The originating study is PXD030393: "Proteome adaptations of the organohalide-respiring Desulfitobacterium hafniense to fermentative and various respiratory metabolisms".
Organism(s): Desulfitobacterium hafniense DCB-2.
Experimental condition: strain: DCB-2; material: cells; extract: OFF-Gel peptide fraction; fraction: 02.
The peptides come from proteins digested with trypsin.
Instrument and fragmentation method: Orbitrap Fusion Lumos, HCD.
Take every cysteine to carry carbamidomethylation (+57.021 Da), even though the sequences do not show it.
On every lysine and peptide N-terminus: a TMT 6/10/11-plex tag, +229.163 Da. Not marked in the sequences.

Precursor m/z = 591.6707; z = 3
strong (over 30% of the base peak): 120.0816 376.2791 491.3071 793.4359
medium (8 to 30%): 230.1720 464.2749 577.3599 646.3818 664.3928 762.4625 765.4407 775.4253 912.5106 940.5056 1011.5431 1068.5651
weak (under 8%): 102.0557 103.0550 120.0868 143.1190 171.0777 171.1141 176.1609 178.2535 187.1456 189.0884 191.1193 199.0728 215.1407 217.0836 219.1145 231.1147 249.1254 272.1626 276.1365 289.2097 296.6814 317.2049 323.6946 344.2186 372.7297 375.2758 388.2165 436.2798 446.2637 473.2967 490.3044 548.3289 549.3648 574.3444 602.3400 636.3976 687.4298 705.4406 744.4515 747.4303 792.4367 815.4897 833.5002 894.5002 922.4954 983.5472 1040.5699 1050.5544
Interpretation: SFLSEFAGLTDK, 99%
Calculated mass: 1771.9762 Da
Precursor mass error: +7.9 ppm
Cleavages seen: 11 of 11
Protein's organism: Desulfitobacterium hafniense
Order not shown by the fragments: none
Identified fragments:
y1	376.2791
y2	491.3071
y3++	296.6814
y4	705.4406
y5	762.4625
y6	833.5002
b1	317.2049
b2	464.2749
b3	577.3599
b4	664.3928
b5	793.4359
b6	940.5056
b7	1011.5431
b8	1068.5651
y2-H2O	473.2967
y3-H2O	574.3444
y4-H2O	687.4298
y4-H2O++	344.2186
y5-H2O	744.4515
y5-H2O++	372.7297
y6-H2O	815.4897
b2-H2O	446.2637
b4-H2O	646.3818
b5-H2O	775.4253
b6-H2O	922.4954
b8-H2O	1050.5544
a1	289.2097
a2	436.2798
a3	549.3648
a4	636.3976
a5	765.4407
a6	912.5106
a7	983.5472
a8	1040.5699
internal-GL-CO	143.1190
internal-GL	171.1141
internal-LT-CO	187.1456
internal-SE-CO	189.0884
internal-FA-CO	191.1193
internal-SE-H2O	199.0728
internal-LT	215.1407
internal-SE	217.0836
internal-FA	219.1145
internal-GLT	272.1626
internal-FAG	276.1365
Imm-E	102.0557
Imm-F	120.0816
tag ion	230.1720